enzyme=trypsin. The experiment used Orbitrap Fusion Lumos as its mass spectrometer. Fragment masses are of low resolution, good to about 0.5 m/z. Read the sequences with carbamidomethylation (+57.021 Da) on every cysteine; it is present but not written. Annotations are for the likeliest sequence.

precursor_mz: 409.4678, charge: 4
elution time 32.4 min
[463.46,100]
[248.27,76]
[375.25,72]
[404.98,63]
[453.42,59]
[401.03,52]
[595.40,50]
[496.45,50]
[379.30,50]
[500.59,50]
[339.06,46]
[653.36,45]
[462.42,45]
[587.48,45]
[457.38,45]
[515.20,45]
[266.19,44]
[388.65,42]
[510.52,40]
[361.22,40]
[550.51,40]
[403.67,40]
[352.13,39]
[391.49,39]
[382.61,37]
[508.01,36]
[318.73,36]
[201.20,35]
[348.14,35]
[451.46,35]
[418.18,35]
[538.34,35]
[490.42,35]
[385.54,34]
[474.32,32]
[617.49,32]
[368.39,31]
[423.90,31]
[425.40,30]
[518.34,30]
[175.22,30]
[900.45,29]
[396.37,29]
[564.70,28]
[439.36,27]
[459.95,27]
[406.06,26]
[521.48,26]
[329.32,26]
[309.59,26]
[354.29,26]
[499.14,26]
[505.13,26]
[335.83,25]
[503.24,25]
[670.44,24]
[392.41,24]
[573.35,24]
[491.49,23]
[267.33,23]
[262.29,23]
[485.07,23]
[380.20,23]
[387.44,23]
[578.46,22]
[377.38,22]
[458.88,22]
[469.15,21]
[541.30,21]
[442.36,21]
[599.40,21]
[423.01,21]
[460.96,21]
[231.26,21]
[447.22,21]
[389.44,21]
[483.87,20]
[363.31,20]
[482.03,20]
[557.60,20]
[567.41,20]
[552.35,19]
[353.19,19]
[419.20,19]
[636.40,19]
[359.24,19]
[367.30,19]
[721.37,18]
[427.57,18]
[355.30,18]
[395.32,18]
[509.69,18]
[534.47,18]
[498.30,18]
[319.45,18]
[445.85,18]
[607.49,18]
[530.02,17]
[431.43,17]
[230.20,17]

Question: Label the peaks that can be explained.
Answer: y2 (248.27), b3 (379.30), y9^2 (500.59), y4 (462.42), b10^2 (587.48), b2 (266.19), b5^2 (318.73), b6^2 (368.39), y8 (900.45), y6 (670.44), y5 (599.40), y3 (363.31), b5 (636.40)

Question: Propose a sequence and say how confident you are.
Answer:
1) HQIKEVTEAHVDTK (very strong, 99%)

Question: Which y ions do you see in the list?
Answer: y2, y3, y4, y5, y6, y8 and y9.

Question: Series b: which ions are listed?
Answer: b2, b3, b5, b6 and b10.

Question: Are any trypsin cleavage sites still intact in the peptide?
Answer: 1 missed: after K4.